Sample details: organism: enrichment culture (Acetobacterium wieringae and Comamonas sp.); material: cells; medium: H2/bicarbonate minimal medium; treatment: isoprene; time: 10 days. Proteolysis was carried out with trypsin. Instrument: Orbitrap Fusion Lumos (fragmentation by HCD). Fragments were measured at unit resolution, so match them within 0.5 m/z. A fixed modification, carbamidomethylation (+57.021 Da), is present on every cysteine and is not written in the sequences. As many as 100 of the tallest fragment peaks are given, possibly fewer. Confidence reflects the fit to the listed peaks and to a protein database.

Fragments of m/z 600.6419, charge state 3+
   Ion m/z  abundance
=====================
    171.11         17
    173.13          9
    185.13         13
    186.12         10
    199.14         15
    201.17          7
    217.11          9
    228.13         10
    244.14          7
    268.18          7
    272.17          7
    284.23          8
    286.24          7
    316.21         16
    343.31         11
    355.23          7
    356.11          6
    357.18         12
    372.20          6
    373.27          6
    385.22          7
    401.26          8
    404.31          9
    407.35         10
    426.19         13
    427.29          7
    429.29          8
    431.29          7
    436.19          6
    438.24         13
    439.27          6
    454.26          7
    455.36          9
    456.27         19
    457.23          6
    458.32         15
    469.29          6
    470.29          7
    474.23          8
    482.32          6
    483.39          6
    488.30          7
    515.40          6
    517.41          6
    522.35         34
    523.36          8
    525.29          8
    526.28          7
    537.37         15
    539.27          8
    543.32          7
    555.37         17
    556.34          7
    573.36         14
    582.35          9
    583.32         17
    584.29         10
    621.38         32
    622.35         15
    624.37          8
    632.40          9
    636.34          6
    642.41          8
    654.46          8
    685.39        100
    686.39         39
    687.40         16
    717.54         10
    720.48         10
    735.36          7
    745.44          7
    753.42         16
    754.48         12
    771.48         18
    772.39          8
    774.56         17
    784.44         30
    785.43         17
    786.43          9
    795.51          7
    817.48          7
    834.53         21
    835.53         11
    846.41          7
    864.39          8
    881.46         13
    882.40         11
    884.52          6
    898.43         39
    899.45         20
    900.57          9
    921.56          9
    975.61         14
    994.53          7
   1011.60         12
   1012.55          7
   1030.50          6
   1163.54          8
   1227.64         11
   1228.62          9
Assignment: VATTTVSELNVYDM(ox)LK
Probability correct: 99%
Next best: none close
PTMs: oxidation on M14
Chemical formula: C78H130N18O28S
Calculated mass: 1798.9023 Da
Mass error: +0.9 ppm
Intensity explained: 42%
Backbone bonds with an ion: 11 of 15
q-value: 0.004
Neutral mass: 1798.904 Da
Residues whose order the peaks leave open: V1-A2, S7-E8, M14-K16
Labelled peaks:
b2+ 171.11
a3+ 244.14
b3+ 272.17
y5++ 343.31
b4-H2O+ 355.23
b4+ 373.27
y3+ 407.35
b5-H2O+ 456.27
b5-H2O+ isotope 457.23
b5+ 474.23
y4+ 522.35
y4+ isotope 523.36
b6-H2O+ 555.37
b6-H2O+ isotope 556.34
b6+ 573.36
a7+ 632.40
b7-H2O+ 642.41
y5+ 685.39
y5+ isotope 686.39
y6+ 784.44
y6+ isotope 785.43
y7-NH3+ 881.46
b9-H2O+ 884.52
y7+ 898.43
y7+ isotope 899.45
y8-NH3+ 994.53
y8+ 1011.60
y8+ isotope 1012.55
y10+ 1227.64
y10+ isotope 1228.62